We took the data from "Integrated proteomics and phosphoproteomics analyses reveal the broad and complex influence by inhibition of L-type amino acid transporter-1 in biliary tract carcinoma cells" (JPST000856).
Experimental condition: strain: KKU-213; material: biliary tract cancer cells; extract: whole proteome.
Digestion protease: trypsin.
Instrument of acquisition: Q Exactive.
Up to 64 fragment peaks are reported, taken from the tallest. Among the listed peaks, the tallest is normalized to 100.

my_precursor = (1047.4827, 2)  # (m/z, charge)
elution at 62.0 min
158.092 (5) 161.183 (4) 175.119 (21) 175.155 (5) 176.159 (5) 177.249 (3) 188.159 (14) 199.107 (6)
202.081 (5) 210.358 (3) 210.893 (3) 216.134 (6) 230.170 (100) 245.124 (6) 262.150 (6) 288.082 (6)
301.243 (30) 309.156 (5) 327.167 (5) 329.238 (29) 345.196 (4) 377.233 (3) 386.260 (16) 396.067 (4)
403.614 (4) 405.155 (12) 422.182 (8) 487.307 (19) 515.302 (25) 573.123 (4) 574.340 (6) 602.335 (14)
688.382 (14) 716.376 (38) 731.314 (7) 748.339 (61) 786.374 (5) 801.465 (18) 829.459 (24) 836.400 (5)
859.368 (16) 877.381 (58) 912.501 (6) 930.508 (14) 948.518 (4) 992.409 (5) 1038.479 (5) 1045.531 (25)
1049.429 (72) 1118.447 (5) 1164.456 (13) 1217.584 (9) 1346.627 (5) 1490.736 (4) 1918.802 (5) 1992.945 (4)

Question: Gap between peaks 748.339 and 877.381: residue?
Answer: Gap 129.042: glutamate (E), residue mass 129.043.

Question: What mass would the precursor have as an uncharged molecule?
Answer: That works out to 2092.951 Da: (m/z − 1.00728) × 2.

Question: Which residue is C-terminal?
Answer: Arginine, written R.

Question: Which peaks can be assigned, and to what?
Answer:
- 175.119: y_1
- 262.150: y_2
- 422.182: y_3
- 748.339: y_6
- 877.381: y_7
- 992.409: y_8
- 1049.429: y_9
- 1164.456: y_10
- 329.238: b_1
- 386.260: b_2
- 515.302: b_3
- 602.335: b_4
- 716.376: b_5
- 829.459: b_6
- 930.508: b_7
- 1045.531: b_8
- 1217.584: b_10
- 1346.627: b_11
- 158.092: y_1-NH3
- 245.124: y_2-NH3
- 405.155: y_3-NH3
- 731.314: y_6-NH3
- 859.368: y_7-H2O
- 912.501: b_7-H2O
- 301.243: a_1
- 487.307: a_3
- 574.340: a_4
- 688.382: a_5
- 801.465: a_6
- 1038.479: prec-H2O(2+)
- 199.107: internal-PT
- 202.081: internal-SN
- 288.082: internal-N[Deamidated]GD
- 309.156: internal-PTQ-H2O
- 327.167: internal-PTQ
- 230.170: tag ion

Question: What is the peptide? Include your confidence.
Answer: [TMT6plex]-VGESNLTN[Deamidated]GDEPTQC[Carbamidomethyl]SR
Conf.: firm
Also possible: none found

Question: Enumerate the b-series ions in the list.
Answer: b1, b2, b3, b4, b5, b6, b7, b8, b10 and b11.

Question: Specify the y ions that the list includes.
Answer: y1, y2, y3, y6, y7, y8, y9 and y10.

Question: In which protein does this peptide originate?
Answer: MMS19 nucleotide excision repair protein homolog (MMS19, Q96T76), residues 535 to 551.

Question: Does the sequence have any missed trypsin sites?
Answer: No missed sites.